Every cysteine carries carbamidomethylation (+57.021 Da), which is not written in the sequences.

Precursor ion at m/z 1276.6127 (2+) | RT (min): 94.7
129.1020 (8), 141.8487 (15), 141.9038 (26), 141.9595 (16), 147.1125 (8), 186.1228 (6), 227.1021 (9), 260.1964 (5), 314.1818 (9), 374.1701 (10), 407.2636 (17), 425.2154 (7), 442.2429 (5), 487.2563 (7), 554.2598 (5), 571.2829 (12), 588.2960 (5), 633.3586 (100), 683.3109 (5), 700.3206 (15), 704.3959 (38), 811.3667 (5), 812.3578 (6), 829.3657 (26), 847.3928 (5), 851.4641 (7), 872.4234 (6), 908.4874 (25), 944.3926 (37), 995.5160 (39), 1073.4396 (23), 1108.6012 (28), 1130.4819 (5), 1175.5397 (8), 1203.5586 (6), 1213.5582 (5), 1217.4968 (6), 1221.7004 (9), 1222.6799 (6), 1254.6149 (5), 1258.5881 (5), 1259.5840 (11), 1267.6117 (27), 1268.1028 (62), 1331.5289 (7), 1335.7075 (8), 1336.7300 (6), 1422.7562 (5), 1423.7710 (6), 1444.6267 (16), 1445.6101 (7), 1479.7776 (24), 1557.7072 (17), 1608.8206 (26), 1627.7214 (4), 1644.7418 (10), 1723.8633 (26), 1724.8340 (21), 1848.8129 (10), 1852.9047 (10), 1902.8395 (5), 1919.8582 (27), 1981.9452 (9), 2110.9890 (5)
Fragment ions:
147.1125 y1 +K
260.1964 y2 +L
407.2636 y3 +F
633.3586 y5 +PE
704.3959 y6 +A
851.4641 y7 +F
908.4874 y8 +G
995.5160 y9 +S
1108.6012 y10 +L
1221.7004 y11 +I
1335.7075 y12 +N
1422.7562 y13 +S
1479.7776 y14 +G
1608.8206 y15 +E
1723.8633 y16 +N[Deamidated]
1852.9047 y17 +E
1981.9452 y18 +E
2110.9890 y19 +E
186.1228 b2 +GK
314.1818 b3 +Q
442.2429 b4 +Q
571.2829 b5 +E
700.3206 b6 +E
829.3657 b7 +E
944.3926 b8 +N[Deamidated]
1073.4396 b9 +E
1217.4968 b11 +GS
1331.5289 b12 +N
1444.6267 b13 +I
1557.7072 b14 +L
1644.7418 b15 +S
1848.8129 b17 +GF
1919.8582 b18 +A
1203.5586 b22++
129.1020 y1-H2O
1175.5397 y21-NH3++
425.2154 b4-NH3
554.2598 b5-NH3
811.3667 b7-H2O
1627.7214 b15-NH3
1902.8395 b18-NH3
1267.6117 parent-H2O++
1268.1028 parent-NH3++
227.1021 int. PE
374.1701 int. PEF
487.2563 int. PEFL
1423.7710 y13 isotope
Best match: GKQQEEEN[Deamidated]EGSNILSGFAPEFLK
Assignment confidence: almost certain
Modifications: deamidation on N8; Chemical formula: C111H170N28O41; Explained intensity: 83%; Precursor neutral mass: 2551.211 Da

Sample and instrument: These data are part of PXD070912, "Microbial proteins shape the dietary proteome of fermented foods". Recorded for this sample: material: tempeh; extract: SDS lysate, S-Trap tryptic peptides. Proteins were subjected to digestion with trypsin. Tandem mass spectra were obtained on Orbitrap Exploris 480 by means of HCD fragmentation.